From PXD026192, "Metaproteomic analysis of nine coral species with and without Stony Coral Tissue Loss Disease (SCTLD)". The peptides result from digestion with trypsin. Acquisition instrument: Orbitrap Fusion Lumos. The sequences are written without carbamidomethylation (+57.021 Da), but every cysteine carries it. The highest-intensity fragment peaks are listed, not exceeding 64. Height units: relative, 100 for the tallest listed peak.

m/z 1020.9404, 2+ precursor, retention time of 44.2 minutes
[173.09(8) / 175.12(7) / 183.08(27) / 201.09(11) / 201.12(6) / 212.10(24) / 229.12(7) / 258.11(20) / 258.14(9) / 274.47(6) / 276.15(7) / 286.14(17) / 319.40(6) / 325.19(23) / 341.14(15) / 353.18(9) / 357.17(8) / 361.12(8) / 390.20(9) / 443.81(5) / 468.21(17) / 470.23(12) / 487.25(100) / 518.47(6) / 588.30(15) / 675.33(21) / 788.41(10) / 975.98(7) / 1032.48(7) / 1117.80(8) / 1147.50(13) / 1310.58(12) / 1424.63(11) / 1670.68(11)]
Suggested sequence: EAGIDMNYDEDLSTPNEK
Confidence: confident, 99%
PTMs: none; Molecular formula: C84H129N21O36S; Error: +1.6 ppm; Intensity explained: 84%; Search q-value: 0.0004; Measured neutral mass: 2039.866 Da; Residues whose order the peaks leave open: E1-A2, D5-M6, E10-D11, E17-K18
Peak identities:
a2	173.09
b2-H2O	183.08
b2	201.09
LS internal	201.12
PN internal	212.10
ID internal	229.12
b3	258.11
y2-H2O	258.14
y2	276.15
GID internal	286.14
PNE internal	341.14
b4-H2O	353.18
DMN internal	361.12
y3	390.20
b5-H2O	468.21
y4-NH3	470.23
y4	487.25
y5	588.30
y6	675.33
y7	788.41
y9	1032.48
y10	1147.50
y11	1310.58
y12	1424.63
y14	1670.68